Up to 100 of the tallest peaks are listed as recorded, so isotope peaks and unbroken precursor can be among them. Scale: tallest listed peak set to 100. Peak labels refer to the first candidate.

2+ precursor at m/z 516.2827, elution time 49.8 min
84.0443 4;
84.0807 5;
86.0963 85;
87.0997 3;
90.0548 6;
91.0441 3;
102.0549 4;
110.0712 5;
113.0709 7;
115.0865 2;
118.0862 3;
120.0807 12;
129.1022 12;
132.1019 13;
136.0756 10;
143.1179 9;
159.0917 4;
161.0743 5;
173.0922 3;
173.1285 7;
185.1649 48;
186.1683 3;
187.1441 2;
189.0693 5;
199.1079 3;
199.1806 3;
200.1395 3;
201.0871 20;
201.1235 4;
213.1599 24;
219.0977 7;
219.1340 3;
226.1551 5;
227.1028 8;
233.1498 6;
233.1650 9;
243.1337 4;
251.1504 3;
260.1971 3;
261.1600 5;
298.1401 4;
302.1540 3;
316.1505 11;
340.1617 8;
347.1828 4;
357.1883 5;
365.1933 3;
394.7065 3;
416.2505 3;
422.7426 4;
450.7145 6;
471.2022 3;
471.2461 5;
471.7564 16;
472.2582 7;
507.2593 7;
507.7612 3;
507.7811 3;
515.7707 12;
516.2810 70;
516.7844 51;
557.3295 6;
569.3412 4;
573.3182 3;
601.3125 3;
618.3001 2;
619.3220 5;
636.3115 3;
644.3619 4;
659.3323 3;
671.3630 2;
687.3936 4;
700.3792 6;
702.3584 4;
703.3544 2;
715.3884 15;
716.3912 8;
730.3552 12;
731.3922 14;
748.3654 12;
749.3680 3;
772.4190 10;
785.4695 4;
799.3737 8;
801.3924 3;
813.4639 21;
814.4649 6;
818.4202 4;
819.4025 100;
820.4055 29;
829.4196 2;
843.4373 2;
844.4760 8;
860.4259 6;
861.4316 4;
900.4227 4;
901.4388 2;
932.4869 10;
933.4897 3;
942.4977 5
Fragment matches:
- y7, 819.40
- Imm-L/I, 86.10
- p^2+, 516.28
- p^2+ 13C, 516.78
- a2, 185.16
- y7 13C, 820.41
- b2, 213.16
- b7, 813.46
- y2-H2O, 201.09
- b8^2+, 471.76
- y6, 748.37
- y6-H2O, 730.36
- y8, 932.49
- y2, 219.10
- b8^2+ 13C, 472.26
- y1, 90.05
- b6, 700.38
- b7 13C, 814.46
- b8, 942.50
- y5, 619.32
- AER internal, 357.19
- a7, 785.47
- b5, 569.34
- Imm-E-H2O, 84.04
- IE internal, 243.13
- Imm-E, 102.05
- y5-H2O, 601.31
- y7-H2O, 801.39
- y8 13C, 933.49
- a2 13C, 186.17
- Imm-L/I 13C, 87.10
- y6 13C, 749.37
Peptide call: VIAERMIEA
Confidence: 99%
Mods: none
Mass error: +2.6 ppm
Bond coverage: 8 of 8
Source protein: Anoctamin-6 (ANO6, Q4KMQ2)
Residues: 892-900
Taxon: Homo sapiens
Neutral mass: 1030.551 Da

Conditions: Derived from Homo sapiens. Experimental condition: run type: fraction series; strain: SK-N-MC expressing HLA-A*02:01; material: cells; health: Ewing sarcoma; treatment: interferon gamma; dose: 100 IU/mL; time: 24 h; extract: HLA class I peptides (bb7.2 immunoprecipitation); fraction: 7. The spectra come from peptides that were not subjected to protease digestion. The spectra come from Orbitrap Fusion, and fragmentation was by HCD.